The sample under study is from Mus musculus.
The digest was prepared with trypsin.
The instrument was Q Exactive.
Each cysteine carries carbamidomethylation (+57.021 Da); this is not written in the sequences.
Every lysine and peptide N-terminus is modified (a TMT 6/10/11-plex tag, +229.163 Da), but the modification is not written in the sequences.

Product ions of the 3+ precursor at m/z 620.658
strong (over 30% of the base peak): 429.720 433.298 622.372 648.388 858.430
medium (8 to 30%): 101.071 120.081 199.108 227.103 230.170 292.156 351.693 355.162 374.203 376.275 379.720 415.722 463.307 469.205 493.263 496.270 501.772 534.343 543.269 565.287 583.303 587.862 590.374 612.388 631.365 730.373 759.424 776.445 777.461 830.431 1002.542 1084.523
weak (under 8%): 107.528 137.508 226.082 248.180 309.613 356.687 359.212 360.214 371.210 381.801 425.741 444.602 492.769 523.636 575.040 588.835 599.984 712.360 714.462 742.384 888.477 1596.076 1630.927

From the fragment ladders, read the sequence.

A neutral mass of 1858.952 Da follows from the precursor at m/z 620.658 with charge 3+.

y series from the C-terminal end, starting value H2O + H+ (19.018):
y1 376.275: +357.257 = K(+229.16)
y2 433.298: +57.023 = G
y3 534.343: +101.045 = T
y4 648.388: +114.045 = N
y5 776.445: +128.057 = Q
y7 1002.542: +226.097 = maybe E + P; order not shown
Last y ion to whole peptide (MH+): 857.42 = an unassigned stretch

Take a proton (1.007) as the start and read the b series from the N-terminus:
b1 359.212: +358.205 = E with the terminal +229.16
b2 496.270: +137.058 = H
b3 583.303: +87.033 = S
b4 730.373: +147.070 = F
b5 858.430: +128.057 = Q
b7 1084.523: +226.093 = maybe E + P; order not shown

Result: EHSFQ[226.093 Da]QNTGK, incomplete where a mass is shown.

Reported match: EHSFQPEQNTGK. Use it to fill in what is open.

Gap 226.093 -> PE (226.095)
Calculated mass 1858.958 Da; observed 1858.952 Da.

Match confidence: 0.99
Fragment matches:
376.275: y1
433.298: y2
534.343: y3
648.388: y4
776.445: y5
1002.542: y7
501.772: y7 2+
359.212: b1
496.270: b2
583.303: b3
292.156: b3 2+
730.373: b4
858.430: b5
429.720: b5 2+
1084.523: b7
631.365: y4-NH3
759.424: y5-NH3
379.720: y5-H2O 2+
492.769: y7-H2O 2+
493.263: y7-NH3 2+
742.384: y11-H2O 2+
565.287: b3-H2O
712.360: b4-H2O
356.687: b4-H2O 2+
830.431: a5
199.108: PE-CO internal
227.103: PE internal
355.162: QPE internal
469.205: PEQN internal
101.071: immonium Q
120.081: immonium F
230.170: cleaved tag